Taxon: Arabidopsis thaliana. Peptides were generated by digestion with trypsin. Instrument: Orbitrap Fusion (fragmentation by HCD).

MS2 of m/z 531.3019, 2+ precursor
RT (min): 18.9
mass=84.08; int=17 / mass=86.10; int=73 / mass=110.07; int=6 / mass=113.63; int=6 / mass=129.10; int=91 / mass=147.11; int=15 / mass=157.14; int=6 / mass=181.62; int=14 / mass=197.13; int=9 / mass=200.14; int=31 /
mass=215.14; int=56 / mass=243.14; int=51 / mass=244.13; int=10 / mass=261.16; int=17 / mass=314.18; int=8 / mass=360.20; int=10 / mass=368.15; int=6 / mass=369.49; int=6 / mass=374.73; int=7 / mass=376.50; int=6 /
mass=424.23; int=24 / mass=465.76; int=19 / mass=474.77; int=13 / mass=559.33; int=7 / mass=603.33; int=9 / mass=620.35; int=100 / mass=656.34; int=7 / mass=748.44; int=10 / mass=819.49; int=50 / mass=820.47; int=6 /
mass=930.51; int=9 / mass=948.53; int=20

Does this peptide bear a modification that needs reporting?
None.

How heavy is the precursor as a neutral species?
In daltons, 1060.589, from (m/z − 1.00728) × 2.

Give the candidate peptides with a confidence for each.
1) IEAKPVYNK (confidence 0.99)

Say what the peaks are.
84.08 imm. K-NH3
86.10 imm. L/I
129.10 y1-H2O+
147.11 y1+
197.13 internal-PV
200.14 internal-AK
215.14 a2+
243.14 b2+
244.13 y2-NH3+
261.16 y2+
314.18 b3+
360.20 internal-PVY
374.73 y6++
424.23 y3+
465.76 y8-H2O++
474.77 y8++
603.33 y5-NH3+
620.35 y5+
748.44 y6+
819.49 y7+
930.51 y8-H2O+
948.53 y8+

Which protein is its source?
Protein decapping 5 (DCP5, Q9C658), residues 508 to 516 (not unique: other genes encoding it, 1).

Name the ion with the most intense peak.
You are looking at y5+ at m/z 620.35, which corresponds to the last 5 residues (PVYNK), charge 1+.

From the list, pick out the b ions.
b2 and b3.